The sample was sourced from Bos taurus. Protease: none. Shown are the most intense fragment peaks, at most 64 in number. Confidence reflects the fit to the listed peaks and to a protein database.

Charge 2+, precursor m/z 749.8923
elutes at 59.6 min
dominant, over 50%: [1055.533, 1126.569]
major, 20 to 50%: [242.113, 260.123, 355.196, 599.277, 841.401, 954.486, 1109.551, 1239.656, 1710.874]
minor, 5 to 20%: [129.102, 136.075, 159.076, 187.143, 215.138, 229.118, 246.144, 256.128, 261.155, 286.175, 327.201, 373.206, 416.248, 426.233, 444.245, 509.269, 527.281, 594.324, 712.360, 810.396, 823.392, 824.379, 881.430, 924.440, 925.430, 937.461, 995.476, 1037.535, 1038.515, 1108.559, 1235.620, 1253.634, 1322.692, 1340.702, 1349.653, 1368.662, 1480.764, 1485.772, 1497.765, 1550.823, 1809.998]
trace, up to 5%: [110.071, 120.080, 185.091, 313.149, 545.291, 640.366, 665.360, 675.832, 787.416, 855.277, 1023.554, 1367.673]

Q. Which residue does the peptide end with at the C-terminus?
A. L/I (leucine or isoleucine).

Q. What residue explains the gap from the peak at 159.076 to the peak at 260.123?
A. The separation is 101.047, consistent with threonine (T) at residue mass 101.048.

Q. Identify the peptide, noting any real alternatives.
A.
* SATLATLELHSENL: 99%

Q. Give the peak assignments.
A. 110.071 [immonium H] | 159.076 [b2] | 187.143 [int(TL-CO)] | 215.138 [int(TL)] | 229.118 [y2-NH3] | 242.113 [b3-H2O] | 246.144 [y2] | 260.123 [b3] | 286.175 [int(ATL)] | 355.196 [b4-H2O] | 373.206 [b4] | 416.248 [a5] | 426.233 [b5-H2O] | 444.245 [b5] | 527.281 [b6-H2O] | 545.291 [b6] | 599.277 [y5] | 640.366 [b7-H2O] | 675.832 [b13-NH3^2+] | 712.360 [y6] | 787.416 [b8] | 823.392 [y7-H2O] | 824.379 [y7-NH3] | 841.401 [y7] | 937.461 [y8-NH3] | 954.486 [y8] | 1038.515 [y9-NH3] | 1055.533 [y9] | 1108.559 [y10-H2O] | 1109.551 [y10-NH3] | 1126.569 [y10] | 1235.620 [b12-H2O] | 1239.656 [y11] | 1253.634 [b12] | 1322.692 [y12-H2O] | 1340.702 [y12] | 1349.653 [b13-H2O] | 1367.673 [b13]

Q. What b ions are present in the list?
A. b2, b3, b4, b5, b6, b8, b12 and b13.

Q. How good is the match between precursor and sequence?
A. The calculated value is m/z 749.8910, and the resulting error is +1.7 ppm.